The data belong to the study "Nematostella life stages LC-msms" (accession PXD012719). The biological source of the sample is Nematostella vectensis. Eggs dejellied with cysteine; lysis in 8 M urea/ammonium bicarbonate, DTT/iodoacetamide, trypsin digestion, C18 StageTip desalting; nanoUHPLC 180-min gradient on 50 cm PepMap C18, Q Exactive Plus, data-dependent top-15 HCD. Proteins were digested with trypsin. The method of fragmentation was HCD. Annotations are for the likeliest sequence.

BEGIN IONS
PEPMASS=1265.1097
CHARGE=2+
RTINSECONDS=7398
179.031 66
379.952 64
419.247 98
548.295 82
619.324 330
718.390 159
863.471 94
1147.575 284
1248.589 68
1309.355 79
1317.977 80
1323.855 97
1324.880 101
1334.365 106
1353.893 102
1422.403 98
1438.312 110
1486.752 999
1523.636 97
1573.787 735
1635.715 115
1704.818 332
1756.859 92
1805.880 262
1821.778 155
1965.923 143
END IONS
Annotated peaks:
y3 419.247
y4 548.295
y5 619.324
y6 718.390
y10 1147.575
y13 1486.752
y14 1573.787
y15 1704.818
y16 1805.880
y17 1965.923
ID: IVYSTC(+57.02)TMSPIENESVVAEMLR - 90%
Formula: C107H177N27O37S3
Backbone bonds with an ion: 10 of 21
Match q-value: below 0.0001
Protein match: tRNA (cytosine(34)-C(5))-methyltransferase (NEMVEDRAFT_v1g20689, A7SAM8)
Stretches of unproven order: I1-T5, P10-E12, N13-V16, M20-R22